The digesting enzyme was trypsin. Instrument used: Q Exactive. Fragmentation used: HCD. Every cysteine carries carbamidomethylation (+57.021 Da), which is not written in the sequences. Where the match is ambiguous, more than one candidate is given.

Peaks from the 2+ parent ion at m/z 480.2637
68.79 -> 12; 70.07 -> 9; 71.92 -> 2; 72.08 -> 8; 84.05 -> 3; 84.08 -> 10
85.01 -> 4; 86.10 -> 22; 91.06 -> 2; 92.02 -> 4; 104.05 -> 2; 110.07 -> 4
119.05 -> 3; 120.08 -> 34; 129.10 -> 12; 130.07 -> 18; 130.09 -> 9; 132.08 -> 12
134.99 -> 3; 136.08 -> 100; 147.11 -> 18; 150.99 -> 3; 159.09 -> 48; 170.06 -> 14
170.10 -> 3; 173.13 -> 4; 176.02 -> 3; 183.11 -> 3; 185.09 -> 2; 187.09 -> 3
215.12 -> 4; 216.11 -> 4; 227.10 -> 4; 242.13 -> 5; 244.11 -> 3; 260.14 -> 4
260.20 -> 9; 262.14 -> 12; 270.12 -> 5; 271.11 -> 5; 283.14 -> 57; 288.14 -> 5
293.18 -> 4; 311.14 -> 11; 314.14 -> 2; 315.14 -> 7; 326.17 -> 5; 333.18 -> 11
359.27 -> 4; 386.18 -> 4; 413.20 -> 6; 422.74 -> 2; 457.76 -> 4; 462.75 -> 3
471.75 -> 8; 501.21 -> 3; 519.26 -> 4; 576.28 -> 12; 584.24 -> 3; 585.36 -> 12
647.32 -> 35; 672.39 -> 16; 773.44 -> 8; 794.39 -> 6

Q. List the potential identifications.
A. WTSPQ[Deamidated]VIK (very high, 98%)

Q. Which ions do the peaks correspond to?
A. 70.07 is imm P | 72.08 is imm V | 84.08 is imm K-NH3 | 86.10 is imm L/I | 129.10 is y1-H2O | 130.09 is y1-NH3 | 147.11 is y1 | 159.09 is imm W | 260.14 is a2 | 260.20 is y2 | 270.12 is b2-H2O | 288.14 is b2 | 293.18 is y5²⁺ | 314.14 is int(SPQ[Deamidated]) | 326.17 is int(PQ[Deamidated]V) | 359.27 is y3 | 413.20 is int(SPQ[Deamidated]V) | 471.75 is parent-NH3²⁺ | 584.24 is b5-NH3 | 585.36 is y5 | 672.39 is y6 | 773.44 is y7

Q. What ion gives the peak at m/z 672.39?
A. m/z 672.39 is y6: the last 6 residues (SPQVIK), charge 1+.